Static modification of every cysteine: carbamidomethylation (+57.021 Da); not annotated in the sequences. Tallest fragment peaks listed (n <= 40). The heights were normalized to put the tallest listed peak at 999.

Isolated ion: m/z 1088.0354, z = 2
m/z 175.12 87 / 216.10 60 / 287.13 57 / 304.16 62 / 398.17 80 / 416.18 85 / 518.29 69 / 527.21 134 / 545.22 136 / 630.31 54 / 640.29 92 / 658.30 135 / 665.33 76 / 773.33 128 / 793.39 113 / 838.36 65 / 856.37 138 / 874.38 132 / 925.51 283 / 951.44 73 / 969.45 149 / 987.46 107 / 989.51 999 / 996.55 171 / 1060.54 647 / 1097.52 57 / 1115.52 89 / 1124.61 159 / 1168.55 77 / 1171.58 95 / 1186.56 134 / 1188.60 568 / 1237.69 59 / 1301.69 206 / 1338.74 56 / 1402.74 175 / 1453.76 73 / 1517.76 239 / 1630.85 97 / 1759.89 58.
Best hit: SAGAEELDTLQAPVQM[Oxidation]TLER
Confidence: 0.99
Chemical formula: C90H151N25O35S
Calculated monoisotopic mass: 2174.0525 Da
Backbone bonds with an ion: 15 of 19
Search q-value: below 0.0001
Neutral mass: 2174.056 Da
Residues the ladder does not order: S1-G3, P13-V14, T17-L18
Peak annotations: {"989.51": "y8", "1060.54": "y9", "1188.60": "y10", "925.51": "y8-CH4SO", "1517.76": "y13", "1301.69": "y11", "1402.74": "y12", "996.55": "y9-CH4SO", "1124.61": "y10-CH4SO", "969.45": "b10-H2O", "856.37": "b9-H2O", "545.22": "b6", "658.30": "b7", "527.21": "b6-H2O", "1186.56": "b12", "874.38": "b9", "773.33": "b8", "793.39": "y6", "987.46": "b10", "1630.85": "y14", "1171.58": "y10-NH3", "640.29": "b7-H2O", "1115.52": "b11", "175.12": "y1", "416.18": "b5", "398.17": "b5-H2O", "1168.55": "b12-H2O", "665.33": "y5", "1453.76": "y13-CH4SO", "518.29": "y4", "304.16": "y2", "216.10": "b3", "1237.69": "y11-CH4SO", "1759.89": "y15", "287.13": "b4", "1097.52": "b11-H2O", "1338.74": "y12-CH4SO", "630.31": "a7"}

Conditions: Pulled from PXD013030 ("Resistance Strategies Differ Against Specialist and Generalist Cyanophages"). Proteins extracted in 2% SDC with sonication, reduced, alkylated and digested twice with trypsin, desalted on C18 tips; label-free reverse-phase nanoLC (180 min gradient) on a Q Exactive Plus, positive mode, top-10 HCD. The sample: organism: Synechococcus; treatment: cyanophage infection. Protein cleavage by trypsin. Fragmentation by HCD.